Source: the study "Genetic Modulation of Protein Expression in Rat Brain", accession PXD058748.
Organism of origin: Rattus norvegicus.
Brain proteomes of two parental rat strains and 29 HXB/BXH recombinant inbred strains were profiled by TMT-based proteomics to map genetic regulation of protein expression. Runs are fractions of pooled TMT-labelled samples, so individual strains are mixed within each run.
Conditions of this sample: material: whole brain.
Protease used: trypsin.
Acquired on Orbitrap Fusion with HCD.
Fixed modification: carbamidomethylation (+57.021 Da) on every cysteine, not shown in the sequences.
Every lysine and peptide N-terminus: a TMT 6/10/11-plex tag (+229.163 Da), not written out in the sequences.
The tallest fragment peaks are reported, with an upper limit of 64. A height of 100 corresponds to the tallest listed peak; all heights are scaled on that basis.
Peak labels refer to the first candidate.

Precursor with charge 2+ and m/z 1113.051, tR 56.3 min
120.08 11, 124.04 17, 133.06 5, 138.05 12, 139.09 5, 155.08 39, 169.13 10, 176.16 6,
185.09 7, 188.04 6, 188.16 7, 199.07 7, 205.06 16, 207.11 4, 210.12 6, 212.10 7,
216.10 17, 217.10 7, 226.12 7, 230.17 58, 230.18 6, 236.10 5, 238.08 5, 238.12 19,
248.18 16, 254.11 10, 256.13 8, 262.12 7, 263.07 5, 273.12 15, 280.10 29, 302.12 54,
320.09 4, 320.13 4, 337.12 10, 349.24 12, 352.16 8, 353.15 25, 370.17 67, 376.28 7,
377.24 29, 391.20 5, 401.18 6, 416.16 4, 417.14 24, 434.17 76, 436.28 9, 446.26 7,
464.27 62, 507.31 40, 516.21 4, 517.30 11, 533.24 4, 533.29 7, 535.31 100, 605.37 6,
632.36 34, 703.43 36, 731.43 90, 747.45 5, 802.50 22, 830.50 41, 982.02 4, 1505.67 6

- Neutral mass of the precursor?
  Applying (m/z − 1.00728) × 2 yields 2224.087 Da.

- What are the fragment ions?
  F immonium 120.08, y1 133.06, int. GP 155.08, int. PS 185.09, int. GM(ox) 205.06, int. GGP 212.10, y2-CH4SO 216.10, int. GPA 226.12, tag ion 230.17, int. SAP-H2O 238.12, int. SAP 256.13, int. FN 262.12, y2-NH3 263.07, y3-CH4SO 273.12, y2 280.10, int. PGM(ox) 302.12, y3-NH3 320.09, y3 337.12, a1 349.24, y4-CH4SO 370.17, b1 377.24, y4-H2O 416.16, y4-NH3 417.14, y4 434.17, a2 436.28, b2-H2O 446.26, b2 464.27, a3 507.31, b3-H2O 517.30, int. PSSFN 533.24, b3 535.31, b4 632.36, a5 703.43, b5 731.43, a6 802.50, b6 830.50

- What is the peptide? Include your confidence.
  {"FSAPVVPSSFNFGGPAPGM(ox)N": "99%"}

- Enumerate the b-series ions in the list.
  b1, b2, b3, b4, b5 and b6.

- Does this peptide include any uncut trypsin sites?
  No missed cleavages.

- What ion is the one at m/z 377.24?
  mz=377.24; ion=b1; description=the first residue (F), charge 1+